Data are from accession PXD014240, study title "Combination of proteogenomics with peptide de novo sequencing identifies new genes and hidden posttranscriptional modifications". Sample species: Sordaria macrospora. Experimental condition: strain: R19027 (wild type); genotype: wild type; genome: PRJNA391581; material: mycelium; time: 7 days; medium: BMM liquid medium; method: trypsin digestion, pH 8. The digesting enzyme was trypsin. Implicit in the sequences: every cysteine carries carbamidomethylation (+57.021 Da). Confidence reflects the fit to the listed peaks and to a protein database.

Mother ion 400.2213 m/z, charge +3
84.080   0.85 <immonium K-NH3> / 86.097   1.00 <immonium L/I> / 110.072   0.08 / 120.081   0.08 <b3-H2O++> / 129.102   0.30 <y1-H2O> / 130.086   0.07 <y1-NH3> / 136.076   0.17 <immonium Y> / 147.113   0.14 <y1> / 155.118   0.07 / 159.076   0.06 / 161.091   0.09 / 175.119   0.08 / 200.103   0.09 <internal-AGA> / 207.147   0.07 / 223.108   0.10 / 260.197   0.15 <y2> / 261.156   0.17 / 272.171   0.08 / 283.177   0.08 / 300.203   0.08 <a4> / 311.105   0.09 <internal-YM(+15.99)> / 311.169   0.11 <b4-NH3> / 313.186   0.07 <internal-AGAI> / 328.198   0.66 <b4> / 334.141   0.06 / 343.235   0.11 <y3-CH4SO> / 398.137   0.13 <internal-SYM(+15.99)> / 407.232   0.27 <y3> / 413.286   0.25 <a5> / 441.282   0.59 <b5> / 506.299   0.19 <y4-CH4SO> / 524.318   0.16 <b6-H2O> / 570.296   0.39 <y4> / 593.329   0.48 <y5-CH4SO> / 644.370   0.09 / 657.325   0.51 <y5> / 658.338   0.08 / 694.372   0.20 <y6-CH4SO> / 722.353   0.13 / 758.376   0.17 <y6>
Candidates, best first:
1. KAGAITSYM(+15.99)IK, high
Mods: oxidation on M9
Formula: C53H91N13O16S
Monoisotopic mass: 1197.6427 Da
Precursor error: -0.6 ppm
Explained intensity: 86%
Species: Sordaria macrospora
Order not fixed by the main ion series: K1-A4